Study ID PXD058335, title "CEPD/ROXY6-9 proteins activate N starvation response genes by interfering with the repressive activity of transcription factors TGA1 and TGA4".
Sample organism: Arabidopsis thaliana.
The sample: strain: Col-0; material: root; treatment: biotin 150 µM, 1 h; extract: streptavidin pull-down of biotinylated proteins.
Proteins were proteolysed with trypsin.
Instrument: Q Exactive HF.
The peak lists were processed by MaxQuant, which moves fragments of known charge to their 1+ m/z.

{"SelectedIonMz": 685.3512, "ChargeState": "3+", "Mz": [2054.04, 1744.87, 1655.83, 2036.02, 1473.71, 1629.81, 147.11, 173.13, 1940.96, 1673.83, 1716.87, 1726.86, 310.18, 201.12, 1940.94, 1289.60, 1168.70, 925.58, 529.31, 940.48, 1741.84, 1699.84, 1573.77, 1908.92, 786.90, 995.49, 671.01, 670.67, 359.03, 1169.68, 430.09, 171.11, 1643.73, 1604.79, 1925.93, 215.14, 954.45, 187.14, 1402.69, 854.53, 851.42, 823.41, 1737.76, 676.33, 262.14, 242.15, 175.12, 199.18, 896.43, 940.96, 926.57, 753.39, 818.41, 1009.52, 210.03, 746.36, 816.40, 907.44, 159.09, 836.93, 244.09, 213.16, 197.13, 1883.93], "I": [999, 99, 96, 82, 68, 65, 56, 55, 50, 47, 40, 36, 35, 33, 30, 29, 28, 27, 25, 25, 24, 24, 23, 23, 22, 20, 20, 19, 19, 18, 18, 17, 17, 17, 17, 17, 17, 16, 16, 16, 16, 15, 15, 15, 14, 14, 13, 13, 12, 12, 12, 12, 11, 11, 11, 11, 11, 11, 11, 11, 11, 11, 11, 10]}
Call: LGAAHLGLNQFELAVTAYK plus a calcium ion in place of two protons (+37.947 Da), site not determined
Reliability: 90%
Observed mass: 2053.032 Da
Fragment assignments: 147.11 y1 | 171.11 b2 | 242.15 b3 | 310.18 y2 | 746.36 y13(2+) | 786.90 b15(2+) | 1289.60 b12 | 1402.69 b13 | 1473.71 b14 | 1604.79 y14 | 1655.83 b16-H2O | 1673.83 b16 | 1716.87 a17 | 1726.86 b17-H2O | 1741.84 y15 | 1744.87 b17 | 1883.93 y17 | 1940.96 y18 | 2054.04 parent